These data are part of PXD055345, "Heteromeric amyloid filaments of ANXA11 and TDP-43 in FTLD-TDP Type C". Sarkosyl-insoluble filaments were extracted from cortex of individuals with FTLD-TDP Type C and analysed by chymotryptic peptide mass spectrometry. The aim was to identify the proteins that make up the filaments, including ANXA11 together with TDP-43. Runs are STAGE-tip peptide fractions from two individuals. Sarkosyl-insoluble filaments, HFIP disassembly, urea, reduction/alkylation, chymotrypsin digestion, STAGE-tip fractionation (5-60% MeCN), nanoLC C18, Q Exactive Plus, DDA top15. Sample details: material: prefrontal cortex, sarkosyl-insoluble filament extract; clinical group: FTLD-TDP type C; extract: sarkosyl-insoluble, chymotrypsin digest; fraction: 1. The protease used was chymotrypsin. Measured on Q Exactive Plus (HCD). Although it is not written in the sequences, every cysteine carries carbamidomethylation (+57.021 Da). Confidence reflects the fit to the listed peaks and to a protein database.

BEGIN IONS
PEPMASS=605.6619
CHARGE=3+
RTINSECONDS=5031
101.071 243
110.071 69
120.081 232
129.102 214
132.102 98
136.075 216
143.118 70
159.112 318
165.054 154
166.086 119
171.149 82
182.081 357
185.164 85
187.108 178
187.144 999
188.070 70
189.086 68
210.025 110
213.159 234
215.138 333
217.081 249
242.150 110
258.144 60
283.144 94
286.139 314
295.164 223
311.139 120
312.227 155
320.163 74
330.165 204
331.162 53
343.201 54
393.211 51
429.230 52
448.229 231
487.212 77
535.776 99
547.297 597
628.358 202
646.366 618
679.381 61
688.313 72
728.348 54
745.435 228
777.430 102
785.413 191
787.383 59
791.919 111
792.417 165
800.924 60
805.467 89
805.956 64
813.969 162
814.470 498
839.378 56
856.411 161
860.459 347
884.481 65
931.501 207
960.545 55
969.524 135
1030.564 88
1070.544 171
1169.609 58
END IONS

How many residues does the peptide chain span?
The peptide has 16 residues.

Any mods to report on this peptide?
The answer is no.

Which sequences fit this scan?
TLQDKAQVADVVVSRW (secure)

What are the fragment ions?
ion	m/z
y3	448.23
y4	547.30
y5	646.37
y6	745.44
y7	860.46
y8	931.50
y9	1030.56
y12^2+	679.38
y14^2+	800.92
b2	215.14
b7	785.41
b7^2+	393.21
b8	884.48
b10	1070.54
b10^2+	535.78
b11	1169.61
y5-H2O	628.36
y14-H2O^2+	791.92
y14-NH3^2+	792.42
a2	187.14
int. VS-CO	159.11
int. VS	187.11
int. LQ	242.15
int. VAD	286.14
immonium Q	101.07

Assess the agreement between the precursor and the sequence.
Error -2.6 ppm vs. calculated m/z 605.6635.

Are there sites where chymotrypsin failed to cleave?
1 in total, after L2.

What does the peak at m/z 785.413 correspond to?
m/z 785.413 corresponds to b7, i.e. the first 7 residues (TLQDKAQ), charge 1+.